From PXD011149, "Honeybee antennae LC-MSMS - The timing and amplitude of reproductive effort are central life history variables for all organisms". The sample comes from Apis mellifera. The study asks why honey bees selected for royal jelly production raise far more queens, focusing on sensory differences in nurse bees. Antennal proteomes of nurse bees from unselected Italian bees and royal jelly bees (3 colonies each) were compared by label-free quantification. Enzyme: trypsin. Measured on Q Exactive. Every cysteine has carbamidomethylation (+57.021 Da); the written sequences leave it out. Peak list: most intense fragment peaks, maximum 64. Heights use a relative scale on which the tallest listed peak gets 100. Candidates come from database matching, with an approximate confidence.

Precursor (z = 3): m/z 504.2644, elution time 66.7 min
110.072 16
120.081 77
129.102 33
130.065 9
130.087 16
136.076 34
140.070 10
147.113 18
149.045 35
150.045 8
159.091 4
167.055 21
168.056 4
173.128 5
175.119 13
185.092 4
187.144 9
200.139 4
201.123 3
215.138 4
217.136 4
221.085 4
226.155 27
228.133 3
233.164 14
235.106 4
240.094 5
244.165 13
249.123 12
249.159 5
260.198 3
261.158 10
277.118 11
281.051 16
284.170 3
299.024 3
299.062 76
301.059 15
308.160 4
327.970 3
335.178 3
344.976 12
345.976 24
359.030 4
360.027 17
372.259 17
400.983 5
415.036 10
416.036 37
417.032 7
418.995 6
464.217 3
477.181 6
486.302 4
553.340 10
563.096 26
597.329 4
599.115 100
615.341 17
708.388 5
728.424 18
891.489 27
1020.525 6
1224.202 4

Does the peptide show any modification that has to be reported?
No modification to report.

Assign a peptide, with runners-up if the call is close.
1. ETLFEYLENPKK [98%]

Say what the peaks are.
147.113  y1
372.259  y3
486.302  y4
615.341  y5
728.424  y6
891.489  y7
1020.525  y8
129.102  y1-H2O
130.087  y1-NH3
597.329  y5-H2O
120.081  imm(F)
136.076  imm(Y)

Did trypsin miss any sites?
Total missed: 1 (after K11).

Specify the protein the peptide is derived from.
Cytochrome c (cytC, P00038), residues 67 to 78.